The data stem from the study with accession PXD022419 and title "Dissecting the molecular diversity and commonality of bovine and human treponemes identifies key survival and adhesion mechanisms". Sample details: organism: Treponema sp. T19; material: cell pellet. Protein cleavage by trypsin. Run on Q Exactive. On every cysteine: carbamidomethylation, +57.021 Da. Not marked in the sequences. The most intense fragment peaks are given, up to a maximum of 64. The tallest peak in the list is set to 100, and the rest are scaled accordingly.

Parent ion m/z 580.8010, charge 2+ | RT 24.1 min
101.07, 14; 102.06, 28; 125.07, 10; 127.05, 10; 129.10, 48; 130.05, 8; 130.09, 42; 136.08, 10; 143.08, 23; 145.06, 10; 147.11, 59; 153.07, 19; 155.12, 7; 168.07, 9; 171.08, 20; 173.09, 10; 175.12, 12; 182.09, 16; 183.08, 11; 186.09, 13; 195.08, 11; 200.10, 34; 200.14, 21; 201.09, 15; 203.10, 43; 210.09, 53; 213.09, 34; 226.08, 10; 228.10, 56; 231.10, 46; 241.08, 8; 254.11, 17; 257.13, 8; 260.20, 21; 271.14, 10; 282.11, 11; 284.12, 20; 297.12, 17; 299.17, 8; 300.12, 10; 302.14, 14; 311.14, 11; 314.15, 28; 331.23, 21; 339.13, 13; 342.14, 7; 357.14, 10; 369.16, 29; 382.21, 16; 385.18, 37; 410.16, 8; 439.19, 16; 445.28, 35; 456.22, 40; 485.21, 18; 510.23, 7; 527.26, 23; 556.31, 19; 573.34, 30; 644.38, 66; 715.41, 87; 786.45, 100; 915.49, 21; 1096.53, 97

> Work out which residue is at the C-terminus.
Lysine, i.e. K.

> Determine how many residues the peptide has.
Residues: 12.

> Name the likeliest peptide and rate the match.
GSTEAAAQNAIK (0.99)

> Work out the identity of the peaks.
mz,ion
101.07,Imm-Q
102.06,Imm-E
127.05,b2-H2O
129.10,y1-H2O
130.09,y1-NH3
145.06,b2
147.11,y1
228.10,b3-H2O
260.20,y2
271.14,int AAQ
284.12,int TEA-H2O
299.17,int NAI
302.14,int TEA
314.15,int AQN
331.23,y3
357.14,b4-H2O
385.18,int AAQN
445.28,y4
556.31,y5-NH3
573.34,y5
644.38,y6
715.41,y7
786.45,y8
915.49,y9

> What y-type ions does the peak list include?
y1, y2, y3, y4, y5, y6, y7, y8 and y9.

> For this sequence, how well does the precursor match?
The computed m/z is 580.7989; the error is therefore +3.6 ppm.